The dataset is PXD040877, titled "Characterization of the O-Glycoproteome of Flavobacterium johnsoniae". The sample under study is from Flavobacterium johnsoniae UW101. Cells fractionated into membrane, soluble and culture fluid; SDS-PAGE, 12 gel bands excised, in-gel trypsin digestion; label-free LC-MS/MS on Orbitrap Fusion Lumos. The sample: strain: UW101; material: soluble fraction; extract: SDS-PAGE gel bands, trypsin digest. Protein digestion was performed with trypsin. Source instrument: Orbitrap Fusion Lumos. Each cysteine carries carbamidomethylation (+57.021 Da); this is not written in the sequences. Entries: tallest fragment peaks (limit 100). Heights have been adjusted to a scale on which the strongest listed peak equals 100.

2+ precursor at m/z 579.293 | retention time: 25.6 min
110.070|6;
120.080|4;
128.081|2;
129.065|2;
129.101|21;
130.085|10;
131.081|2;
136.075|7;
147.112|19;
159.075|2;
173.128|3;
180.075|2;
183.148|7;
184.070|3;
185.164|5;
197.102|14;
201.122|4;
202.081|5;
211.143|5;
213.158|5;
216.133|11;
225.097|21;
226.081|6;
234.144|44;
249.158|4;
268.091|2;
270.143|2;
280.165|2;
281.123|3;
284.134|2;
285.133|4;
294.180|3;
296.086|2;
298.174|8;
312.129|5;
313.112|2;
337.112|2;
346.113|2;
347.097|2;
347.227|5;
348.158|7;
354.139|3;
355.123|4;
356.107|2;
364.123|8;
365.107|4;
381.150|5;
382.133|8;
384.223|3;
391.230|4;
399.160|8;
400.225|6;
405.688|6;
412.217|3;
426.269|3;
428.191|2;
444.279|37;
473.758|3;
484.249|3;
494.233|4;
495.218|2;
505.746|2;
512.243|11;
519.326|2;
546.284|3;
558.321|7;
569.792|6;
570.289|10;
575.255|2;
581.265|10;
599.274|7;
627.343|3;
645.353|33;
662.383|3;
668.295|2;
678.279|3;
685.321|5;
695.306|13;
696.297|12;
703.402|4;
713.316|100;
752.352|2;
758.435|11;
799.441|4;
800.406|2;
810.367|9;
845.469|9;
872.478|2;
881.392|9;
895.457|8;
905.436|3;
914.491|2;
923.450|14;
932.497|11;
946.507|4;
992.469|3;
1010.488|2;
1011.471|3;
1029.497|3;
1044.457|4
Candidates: {"[-17.0265]-QNSSLSNPLSK": "fairly high"}
PTMs: cyclisation to pyroglutamate on the N-terminus; Elemental formula: C48H80N14O19; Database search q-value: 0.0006; Source protein: Catalase-peroxidase (katG, A5FD11); Residues: 43-53; Organism: Flavobacterium johnsoniae; Stretches of unproven order: Q1-N2
Peak assignments:
mz,ion
147.112,y1
234.144,y2
347.227,y3
444.279,y4
558.321,y5
645.353,y6
758.435,y7
845.469,y8
932.497,y9
226.081,b2
313.112,b3
1011.471,b10
129.101,y1-H2O
130.085,y1-NH3
216.133,y2-H2O
426.269,y4-H2O
627.343,y6-H2O
914.491,y9-H2O
296.086,b3-NH3
382.133,b4-H2O
495.218,b5-H2O
696.297,b7-H2O
570.289,precursor-H2O^2+
280.165,int. PLS-H2O
298.174,int. PLS
412.217,int. LSNP